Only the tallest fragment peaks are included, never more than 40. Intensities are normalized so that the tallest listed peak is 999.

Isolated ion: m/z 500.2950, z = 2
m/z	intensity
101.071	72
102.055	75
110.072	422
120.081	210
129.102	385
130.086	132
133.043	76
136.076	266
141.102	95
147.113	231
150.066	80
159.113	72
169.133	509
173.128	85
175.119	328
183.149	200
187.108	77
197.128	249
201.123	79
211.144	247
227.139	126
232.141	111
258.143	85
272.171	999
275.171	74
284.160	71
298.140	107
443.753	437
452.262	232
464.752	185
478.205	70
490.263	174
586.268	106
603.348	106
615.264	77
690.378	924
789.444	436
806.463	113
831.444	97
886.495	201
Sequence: LPVSLSQQK 99%
Modifications: none
Calculated monoisotopic mass: 998.5760 Da
Precursor error: -0.6 ppm
Matched intensity: 44%
Bond coverage: 7 of 8
Order taken from the database: S6-Q7
Peak annotations: 101.07 (immonium Q) | 129.10 (y1-H2O) | 130.09 (y1-NH3) | 147.11 (y1) | 183.15 (a2) | 211.14 (b2) | 258.14 (y2-NH3) | 275.17 (y2) | 284.16 (internal-PVS) | 443.75 (y8++) | 490.26 (y4) | 603.35 (y5) | 690.38 (y6) | 789.44 (y7) | 886.50 (y8)

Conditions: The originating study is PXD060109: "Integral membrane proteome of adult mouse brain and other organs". Biological source: Mus musculus. Conditions of this sample: genotype: wild type; material: kidney; extract: integral membrane fraction (carbonate-extracted); time: adult. Proteolytic enzyme: trypsin.